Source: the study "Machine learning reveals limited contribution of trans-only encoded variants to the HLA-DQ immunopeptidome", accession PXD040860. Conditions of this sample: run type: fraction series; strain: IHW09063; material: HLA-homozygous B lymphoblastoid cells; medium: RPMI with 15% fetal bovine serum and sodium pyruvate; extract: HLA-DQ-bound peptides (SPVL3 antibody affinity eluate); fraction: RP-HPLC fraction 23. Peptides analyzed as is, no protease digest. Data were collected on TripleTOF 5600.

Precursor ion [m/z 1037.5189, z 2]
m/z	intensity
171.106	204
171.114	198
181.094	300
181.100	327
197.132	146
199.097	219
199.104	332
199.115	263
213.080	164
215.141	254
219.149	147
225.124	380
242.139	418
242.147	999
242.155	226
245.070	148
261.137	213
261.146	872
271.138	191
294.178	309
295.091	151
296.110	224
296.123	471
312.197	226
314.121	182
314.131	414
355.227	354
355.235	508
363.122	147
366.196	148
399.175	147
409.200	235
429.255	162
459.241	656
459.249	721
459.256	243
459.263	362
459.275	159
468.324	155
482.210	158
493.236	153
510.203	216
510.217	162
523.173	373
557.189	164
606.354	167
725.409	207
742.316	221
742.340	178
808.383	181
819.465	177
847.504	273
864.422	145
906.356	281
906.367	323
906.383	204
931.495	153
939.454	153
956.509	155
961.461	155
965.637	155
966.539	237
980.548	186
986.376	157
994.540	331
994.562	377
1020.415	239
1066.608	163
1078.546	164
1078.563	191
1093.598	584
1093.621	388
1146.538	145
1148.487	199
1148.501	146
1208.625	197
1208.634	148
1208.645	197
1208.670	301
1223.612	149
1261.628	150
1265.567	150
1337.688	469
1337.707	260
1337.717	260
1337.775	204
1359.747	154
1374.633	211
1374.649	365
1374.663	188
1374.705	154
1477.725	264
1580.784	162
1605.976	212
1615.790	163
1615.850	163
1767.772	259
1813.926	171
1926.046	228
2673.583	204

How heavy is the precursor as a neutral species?
By the relation M = (m/z − 1.00728) × 2, M is 2073.023 Da.

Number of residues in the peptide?
A total of 17 residues.

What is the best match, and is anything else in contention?
IQLIQNHFVDEYDPTIE (confidence 0.99)

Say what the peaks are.
m/z 225.124: b2-NH3
m/z 242.147: b2
m/z 261.146: y2
m/z 294.178: int(PTI-H2O)
m/z 296.123: int(DPT-H2O)
m/z 312.197: int(PTI)
m/z 314.131: int(DPT)
m/z 355.235: b3
m/z 399.175: int(NHF)
m/z 459.241: y4
m/z 468.324: b4
m/z 523.173: int(DEYD)
m/z 742.340: b12-NH3^2
m/z 808.383: b13^2
m/z 847.504: b7
m/z 994.540: b8
m/z 1093.621: b9
m/z 1208.645: b10
m/z 1337.688: b11
m/z 1615.790: b13
m/z 1813.926: b15

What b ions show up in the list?
b2, b3, b4, b7, b8, b9, b10, b11, b13 and b15.

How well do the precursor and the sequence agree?
Calculation gives m/z 1037.5100, hence an error of +8.6 ppm.

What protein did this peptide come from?
GTPase HRas (HRAS, P01112), residues 21 to 37 (other genes whose proteins hold it: 2).